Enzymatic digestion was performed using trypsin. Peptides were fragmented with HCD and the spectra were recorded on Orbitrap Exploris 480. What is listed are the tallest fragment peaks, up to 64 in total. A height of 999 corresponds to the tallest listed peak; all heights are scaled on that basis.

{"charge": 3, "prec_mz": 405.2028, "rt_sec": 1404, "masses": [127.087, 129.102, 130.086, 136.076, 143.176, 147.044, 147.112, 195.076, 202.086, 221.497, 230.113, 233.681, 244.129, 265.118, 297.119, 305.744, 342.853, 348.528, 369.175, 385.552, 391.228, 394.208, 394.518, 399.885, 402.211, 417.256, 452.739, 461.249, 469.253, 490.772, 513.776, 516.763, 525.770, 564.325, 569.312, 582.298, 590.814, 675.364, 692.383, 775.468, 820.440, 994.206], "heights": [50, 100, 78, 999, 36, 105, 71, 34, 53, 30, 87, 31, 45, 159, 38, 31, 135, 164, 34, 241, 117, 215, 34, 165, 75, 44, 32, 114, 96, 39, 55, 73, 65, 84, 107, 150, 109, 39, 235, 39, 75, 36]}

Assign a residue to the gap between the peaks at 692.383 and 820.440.
Observed 128.057, residue mass 128.059, matched to glutamine (Q).

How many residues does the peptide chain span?
The peptide has 9 residues.

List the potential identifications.
YETQQFRNK
Chance of being right: 0.99
Not ruled out: nothing close

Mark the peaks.
  136.076 Y immonium
  692.383 y5
  265.118 a2
  461.249 y7++
  129.102 y1-H2O
  230.113 int TQ
  564.325 y4
  130.086 y1-NH3
  820.440 y6
  402.211 y6-NH3++
  516.763 y8-H2O++
  147.112 y1
  525.770 y8++
  244.129 y2-NH3
  417.256 y3
  452.739 y7-NH3++

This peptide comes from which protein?
Uncharacterized protein LOC113501752 (LOC113501752, A0A7E5WDI8), residues 818 to 826.

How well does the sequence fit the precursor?
A theoretical m/z of 405.2035 puts the error at -1.8 ppm.

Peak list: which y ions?
y1, y3, y4, y5, y6, y7 and y8.